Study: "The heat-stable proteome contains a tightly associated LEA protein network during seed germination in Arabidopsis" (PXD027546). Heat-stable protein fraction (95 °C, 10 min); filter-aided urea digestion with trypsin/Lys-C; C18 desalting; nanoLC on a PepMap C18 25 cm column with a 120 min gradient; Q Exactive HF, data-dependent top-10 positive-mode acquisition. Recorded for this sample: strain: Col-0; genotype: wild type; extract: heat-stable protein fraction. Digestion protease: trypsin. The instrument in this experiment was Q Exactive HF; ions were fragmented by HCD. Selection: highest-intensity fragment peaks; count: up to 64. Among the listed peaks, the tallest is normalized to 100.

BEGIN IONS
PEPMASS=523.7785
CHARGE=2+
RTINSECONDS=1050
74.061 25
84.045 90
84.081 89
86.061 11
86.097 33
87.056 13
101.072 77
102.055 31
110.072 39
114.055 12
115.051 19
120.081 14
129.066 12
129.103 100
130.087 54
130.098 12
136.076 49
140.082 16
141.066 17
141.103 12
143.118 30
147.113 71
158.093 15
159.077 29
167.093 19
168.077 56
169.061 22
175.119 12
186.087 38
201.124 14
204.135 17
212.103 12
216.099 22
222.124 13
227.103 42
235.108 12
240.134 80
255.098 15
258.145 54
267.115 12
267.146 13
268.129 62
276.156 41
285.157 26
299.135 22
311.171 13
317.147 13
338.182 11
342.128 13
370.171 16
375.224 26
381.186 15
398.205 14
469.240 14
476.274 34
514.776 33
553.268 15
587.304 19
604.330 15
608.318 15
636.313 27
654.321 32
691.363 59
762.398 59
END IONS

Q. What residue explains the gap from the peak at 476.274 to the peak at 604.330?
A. The residue matching the gap of 128.056 is glutamine (Q), residue mass 128.059.

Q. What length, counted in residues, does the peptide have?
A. Its length is 10 residues.

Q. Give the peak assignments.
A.
ion	m/z
imm(T)	74.061
imm(E-H2O)	84.045
imm(K-NH3)	84.081
a1	101.072
imm(E)	102.055
y1-H2O	129.103
y1-NH3	130.087
internal AS-H2O	141.066
y1	147.113
a2	158.093
internal AS	159.077
b2-H2O	168.077
b2-NH3	169.061
b2	186.087
internal TV	201.124
internal SQ	216.099
y2-H2O	258.145
b3-H2O	267.146
b3-NH3	268.129
y2	276.156
b3	285.157
internal SQT-H2O	299.135
internal SQT	317.147
b4-H2O	338.182
y3	375.224
y4	476.274
prec-H2O²⁺	514.776
b6-H2O	553.268
y5-NH3	587.304
y5	604.330
b7-H2O	654.321
y6	691.363
y7	762.398

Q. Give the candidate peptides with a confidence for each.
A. QGVASQTVEK
Conf.: 99%